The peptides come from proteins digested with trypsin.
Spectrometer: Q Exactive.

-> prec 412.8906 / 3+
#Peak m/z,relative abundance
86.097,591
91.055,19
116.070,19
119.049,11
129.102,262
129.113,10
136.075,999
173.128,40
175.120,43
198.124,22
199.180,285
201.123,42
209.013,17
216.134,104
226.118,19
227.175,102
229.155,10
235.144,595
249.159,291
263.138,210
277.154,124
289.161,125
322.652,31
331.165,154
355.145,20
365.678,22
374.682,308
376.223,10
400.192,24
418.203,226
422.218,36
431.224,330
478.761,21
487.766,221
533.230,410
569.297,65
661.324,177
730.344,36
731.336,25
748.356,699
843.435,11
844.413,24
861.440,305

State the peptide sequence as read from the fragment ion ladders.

The precursor is at m/z 412.8906, its charge is 3+, and its neutral mass is 1235.650 Da.

The y series is read from the C-terminus and starts from water plus a proton (19.018):
y1 175.120: +156.102 = R
y 289.161: +114.041 = maybe N, or G + G
y 418.203: +129.042 = E
y 533.230: +115.027 = D
y 661.324: +128.094 = K
y 748.356: +87.032 = S
y 861.440: +113.084 = L/I
Delta mass, final y ion to intact peptide (MH+): 375.22 = a gap, left open

b ladder (N-terminus first), start = proton (1.007):
b2 263.138: +262.131 = possibly V + Y
b3 376.223: +113.085 = L/I

Putting the steps together: [262.131 Da]LLSKDE[114.041 Da]R. This is not a full sequence. L = Leu or Ile.

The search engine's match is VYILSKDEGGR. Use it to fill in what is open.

Gap 262.131 -> VY (262.132)
Gap 114.041 -> GG (114.043)
The peptide's calculated mass is 1235.651 Da.

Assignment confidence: 99%
Ion assignments: 175.120 is y1+; 289.161 is y3+; 418.203 is y4+; 533.230 is y5+; 661.324 is y6+; 331.165 is y6++; 748.356 is y7+; 374.682 is y7++; 861.440 is y8+; 431.224 is y8++; 487.766 is y9++; 569.297 is y10++; 263.138 is b2+; 376.223 is b3+; 400.192 is y4-H2O+; 322.652 is y6-NH3++; 730.344 is y7-H2O+; 731.336 is y7-NH3+; 365.678 is y7-H2O++; 843.435 is y8-H2O+; 844.413 is y8-NH3+; 422.218 is y8-H2O++; 478.761 is y9-H2O++; 235.144 is a2+; 173.128 is int. LS-CO; 198.124 is int. SK-H2O; 199.180 is int. IL-CO; 201.123 is int. LS; 216.134 is int. SK; 227.175 is int. IL; 249.159 is int. YI-CO; 277.154 is int. YI; 86.097 is imm. L/I; 129.113 is imm. R; 136.075 is imm. Y